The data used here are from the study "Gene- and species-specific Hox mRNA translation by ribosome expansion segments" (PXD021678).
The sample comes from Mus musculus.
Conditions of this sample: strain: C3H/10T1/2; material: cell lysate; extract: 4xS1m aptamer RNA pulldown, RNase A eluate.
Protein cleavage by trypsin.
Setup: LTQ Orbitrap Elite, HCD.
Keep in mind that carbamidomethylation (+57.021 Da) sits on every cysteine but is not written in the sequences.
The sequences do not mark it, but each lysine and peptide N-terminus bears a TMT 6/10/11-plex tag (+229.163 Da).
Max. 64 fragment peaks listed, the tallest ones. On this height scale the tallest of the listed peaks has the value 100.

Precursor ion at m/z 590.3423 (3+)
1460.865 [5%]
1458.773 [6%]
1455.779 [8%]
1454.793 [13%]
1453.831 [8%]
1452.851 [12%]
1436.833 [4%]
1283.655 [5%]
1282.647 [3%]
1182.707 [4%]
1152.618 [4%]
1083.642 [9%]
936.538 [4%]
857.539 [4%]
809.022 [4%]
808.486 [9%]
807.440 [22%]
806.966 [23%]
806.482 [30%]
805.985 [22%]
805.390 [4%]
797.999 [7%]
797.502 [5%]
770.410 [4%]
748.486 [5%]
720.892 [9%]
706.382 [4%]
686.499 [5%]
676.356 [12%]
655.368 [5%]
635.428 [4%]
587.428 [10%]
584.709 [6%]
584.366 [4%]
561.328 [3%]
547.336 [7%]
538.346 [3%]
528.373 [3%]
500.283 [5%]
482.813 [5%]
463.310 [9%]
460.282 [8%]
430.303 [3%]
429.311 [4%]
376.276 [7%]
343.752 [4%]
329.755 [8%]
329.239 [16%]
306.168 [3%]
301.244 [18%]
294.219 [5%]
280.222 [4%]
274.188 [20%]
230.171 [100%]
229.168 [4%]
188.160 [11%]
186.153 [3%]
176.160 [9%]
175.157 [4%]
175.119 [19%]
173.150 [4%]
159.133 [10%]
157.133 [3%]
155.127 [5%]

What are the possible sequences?
  VMTDESGKSK (0.99)

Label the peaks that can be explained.
230.17 intact tag
301.24 a1
329.24 b1
376.28 y1
460.28 b2
463.31 y2
482.81 y5(2+)
547.34 y6(2+)
561.33 b3
655.37 y8(2+)
676.36 b4
720.89 y9(2+)
805.39 b5
Looks chimeric with: KVPEKPEVR (3+, m/z 590.38): y1 175.12, y2 274.19, y4 500.28, b2 686.50, y5 857.54, y7 1083.64, y8 1182.71